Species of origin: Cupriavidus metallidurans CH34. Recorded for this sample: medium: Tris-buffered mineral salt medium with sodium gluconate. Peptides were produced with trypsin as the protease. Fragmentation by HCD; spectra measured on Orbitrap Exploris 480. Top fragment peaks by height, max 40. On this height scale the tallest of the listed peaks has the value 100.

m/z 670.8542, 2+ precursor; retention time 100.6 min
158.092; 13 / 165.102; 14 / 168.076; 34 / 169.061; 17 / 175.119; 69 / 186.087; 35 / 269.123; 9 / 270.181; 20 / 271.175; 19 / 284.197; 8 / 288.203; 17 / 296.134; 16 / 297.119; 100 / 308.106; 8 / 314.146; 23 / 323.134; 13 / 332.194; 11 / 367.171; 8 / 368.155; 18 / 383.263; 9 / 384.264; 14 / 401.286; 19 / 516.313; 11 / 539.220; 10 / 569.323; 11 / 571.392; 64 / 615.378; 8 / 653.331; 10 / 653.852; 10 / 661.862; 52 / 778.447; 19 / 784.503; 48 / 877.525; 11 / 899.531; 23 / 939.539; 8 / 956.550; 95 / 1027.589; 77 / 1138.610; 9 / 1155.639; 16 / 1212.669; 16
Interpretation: GVFC[Carbamidomethyl]VYVAIGQK
Conf.: strong, 90%
Formula: C62H97N15O16S
Theoretical neutral mass: 1339.6958 Da
Precursor mass error: -1.5 ppm
Matched intensity: 11%
Bond coverage: 5 of 11
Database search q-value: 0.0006
Peaks accounted for:
158.092; 13 ? / 165.102; 14 ? / 168.076; 34 ? / 169.061; 17 ? / 175.119; 69 ? / 186.087; 35 ? / 269.123; 9 ? / 270.181; 20 ? / 271.175; 19 ? / 284.197; 8 ? / 288.203; 17 ? / 296.134; 16 ? / 297.119; 100 ? / 308.106; 8 ? / 314.146; 23 ? / 323.134; 13 ? / 332.194; 11 y3 / 367.171; 8 ? / 368.155; 18 ? / 383.263; 9 ? / 384.264; 14 ? / 401.286; 19 ? / 516.313; 11 y5 / 539.220; 10 ? / 569.323; 11 ? / 571.392; 64 ? / 615.378; 8 y6 / 653.331; 10 ? / 653.852; 10 ? / 661.862; 52 parent-H2O 2+ / 778.447; 19 y7 / 784.503; 48 ? / 877.525; 11 y8 / 899.531; 23 ? / 939.539; 8 ? / 956.550; 95 ? / 1027.589; 77 ? / 1138.610; 9 ? / 1155.639; 16 ? / 1212.669; 16 ?